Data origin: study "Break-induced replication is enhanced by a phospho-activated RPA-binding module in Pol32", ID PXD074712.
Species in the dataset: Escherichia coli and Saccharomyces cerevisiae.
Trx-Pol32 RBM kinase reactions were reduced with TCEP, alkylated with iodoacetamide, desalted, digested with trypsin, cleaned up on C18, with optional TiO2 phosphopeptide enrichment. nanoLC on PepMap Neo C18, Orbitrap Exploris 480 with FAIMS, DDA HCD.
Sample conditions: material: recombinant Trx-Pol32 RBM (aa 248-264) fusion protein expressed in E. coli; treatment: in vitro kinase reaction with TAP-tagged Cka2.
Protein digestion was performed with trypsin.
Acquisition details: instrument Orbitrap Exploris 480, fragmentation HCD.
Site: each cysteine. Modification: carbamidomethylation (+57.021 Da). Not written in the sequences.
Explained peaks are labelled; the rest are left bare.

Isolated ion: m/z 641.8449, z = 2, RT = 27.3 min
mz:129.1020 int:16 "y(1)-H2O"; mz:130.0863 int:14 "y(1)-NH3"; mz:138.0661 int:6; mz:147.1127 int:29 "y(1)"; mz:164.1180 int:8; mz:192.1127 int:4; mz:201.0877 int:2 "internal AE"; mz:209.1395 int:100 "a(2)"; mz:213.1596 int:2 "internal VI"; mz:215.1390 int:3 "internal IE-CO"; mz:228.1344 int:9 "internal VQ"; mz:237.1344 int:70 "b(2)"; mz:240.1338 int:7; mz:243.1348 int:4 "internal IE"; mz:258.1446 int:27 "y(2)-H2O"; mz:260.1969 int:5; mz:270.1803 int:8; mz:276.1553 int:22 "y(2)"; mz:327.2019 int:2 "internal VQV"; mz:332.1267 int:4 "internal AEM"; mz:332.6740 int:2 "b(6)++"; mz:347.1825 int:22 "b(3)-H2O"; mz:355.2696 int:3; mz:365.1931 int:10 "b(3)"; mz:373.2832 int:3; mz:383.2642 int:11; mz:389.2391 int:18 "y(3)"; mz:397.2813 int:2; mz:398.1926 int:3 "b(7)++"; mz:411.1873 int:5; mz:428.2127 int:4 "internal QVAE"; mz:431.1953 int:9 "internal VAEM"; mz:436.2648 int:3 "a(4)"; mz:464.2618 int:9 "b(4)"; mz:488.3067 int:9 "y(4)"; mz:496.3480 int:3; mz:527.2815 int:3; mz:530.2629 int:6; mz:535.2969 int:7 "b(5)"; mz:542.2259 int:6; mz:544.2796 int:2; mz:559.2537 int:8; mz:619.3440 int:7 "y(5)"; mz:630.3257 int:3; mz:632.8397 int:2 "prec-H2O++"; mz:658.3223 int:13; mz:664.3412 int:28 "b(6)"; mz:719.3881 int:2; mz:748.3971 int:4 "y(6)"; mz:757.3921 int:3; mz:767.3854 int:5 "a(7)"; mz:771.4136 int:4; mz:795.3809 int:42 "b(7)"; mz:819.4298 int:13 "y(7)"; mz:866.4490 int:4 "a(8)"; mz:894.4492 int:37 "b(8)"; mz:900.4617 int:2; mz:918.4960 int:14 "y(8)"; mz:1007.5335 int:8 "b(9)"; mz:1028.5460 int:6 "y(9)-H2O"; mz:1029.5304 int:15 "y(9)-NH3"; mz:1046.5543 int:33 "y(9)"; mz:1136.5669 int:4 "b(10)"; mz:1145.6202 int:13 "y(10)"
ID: HVQVAEMVIEK
Certainty: secure
Modifications: none | Chemical formula: C56H95N15O17S | Error: +0.1 ppm | Organism: Escherichia coli